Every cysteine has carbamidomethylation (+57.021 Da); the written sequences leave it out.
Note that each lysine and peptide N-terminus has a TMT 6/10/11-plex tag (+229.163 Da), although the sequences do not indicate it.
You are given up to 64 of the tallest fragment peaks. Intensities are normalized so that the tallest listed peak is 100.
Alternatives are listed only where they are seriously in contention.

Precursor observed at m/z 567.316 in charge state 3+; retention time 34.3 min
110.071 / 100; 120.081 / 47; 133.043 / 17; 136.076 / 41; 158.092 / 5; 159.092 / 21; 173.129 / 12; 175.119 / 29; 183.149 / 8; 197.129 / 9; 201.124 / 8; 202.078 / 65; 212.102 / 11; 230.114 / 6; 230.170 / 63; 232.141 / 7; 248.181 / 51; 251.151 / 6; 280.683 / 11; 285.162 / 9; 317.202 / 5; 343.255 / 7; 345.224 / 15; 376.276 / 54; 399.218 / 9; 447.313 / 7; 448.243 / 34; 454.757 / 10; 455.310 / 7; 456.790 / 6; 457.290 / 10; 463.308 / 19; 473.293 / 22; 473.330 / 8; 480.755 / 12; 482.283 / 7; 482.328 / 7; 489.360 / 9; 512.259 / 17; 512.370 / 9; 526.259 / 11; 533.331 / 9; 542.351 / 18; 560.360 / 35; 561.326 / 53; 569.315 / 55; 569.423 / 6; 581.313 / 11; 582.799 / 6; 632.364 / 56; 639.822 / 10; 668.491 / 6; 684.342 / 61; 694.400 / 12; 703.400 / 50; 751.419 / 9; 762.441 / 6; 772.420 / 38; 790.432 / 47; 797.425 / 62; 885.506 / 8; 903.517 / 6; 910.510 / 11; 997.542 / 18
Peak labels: 175.119 y1, 345.224 y3, 482.283 y4, 569.315 y5, 285.162 y5++, 684.342 y6, 797.425 y7, 399.218 y7++, 910.510 y8, 997.542 y9, 317.202 b1, 448.243 b2, 561.326 b3, 632.364 b4, 703.400 b5, 790.432 b6, 903.517 b7, 158.092 y1-NH3, 772.420 b6-H2O, 885.506 b7-H2O, 533.331 a3, 762.441 a6, 173.129 internal SI-CO, 201.124 internal SI, 212.102 internal AAS-H2O, 230.114 internal AAS, 110.071 Imm-H, 230.170 intact tag
Candidate peptides:
- SMIAASILN(deam)SHGIR	confident
Molecular formula: C70[13C]4H127N20[15N]O22S
Theoretical neutral mass: 1698.9290 Da
Bonds covered: 12 of 13
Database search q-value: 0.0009
Neutral mass: 1698.926 Da
Order not shown by the fragments: G12-I13

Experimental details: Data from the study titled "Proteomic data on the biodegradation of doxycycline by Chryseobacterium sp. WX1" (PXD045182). organism=Chryseobacterium sp. P567. Recorded for this sample: strain: WX1; material: cells; time: 24 h; medium: doxycycline degradation medium. Proteins were proteolysed with trypsin. The measurements used Orbitrap Exploris 480 as the mass spectrometer and HCD for fragmentation.